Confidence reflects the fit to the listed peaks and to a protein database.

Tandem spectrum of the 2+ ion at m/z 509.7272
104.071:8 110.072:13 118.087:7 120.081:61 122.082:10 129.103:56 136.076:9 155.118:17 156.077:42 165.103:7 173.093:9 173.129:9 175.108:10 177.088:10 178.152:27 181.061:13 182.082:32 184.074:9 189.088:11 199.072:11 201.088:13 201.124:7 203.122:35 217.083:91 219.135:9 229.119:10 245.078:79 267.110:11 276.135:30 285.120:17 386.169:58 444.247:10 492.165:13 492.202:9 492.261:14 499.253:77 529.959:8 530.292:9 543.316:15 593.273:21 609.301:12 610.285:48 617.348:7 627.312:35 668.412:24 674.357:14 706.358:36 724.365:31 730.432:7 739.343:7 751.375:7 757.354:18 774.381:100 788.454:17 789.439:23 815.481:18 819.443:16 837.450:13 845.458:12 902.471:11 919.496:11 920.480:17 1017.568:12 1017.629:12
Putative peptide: DEFQITEH, high, 99%
Mods: none; Chemical formula: C44H63N11O17; Explained intensity: 49%; Protein's organism: Homo sapiens
Matched peaks: 156.08: y1 +H, 285.12: y2 +E, 386.17: y3 +T, 499.25: y4 +I, 627.31: y5 +Q, 774.38: y6 +F, 245.08: b2 +DE, 267.11: y2-H2O, 609.30: y5-H2O, 610.29: y5-NH3, 757.35: y6-NH3, 217.08: a2, 276.14: int. FQ, 110.07: imm(H), 120.08: imm(F)

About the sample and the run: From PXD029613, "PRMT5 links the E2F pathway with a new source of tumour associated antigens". Species: Homo sapiens. The sample: strain: HCT116; material: colon cancer cells. Protease: none. Instrument for these spectra: Orbitrap Fusion Lumos.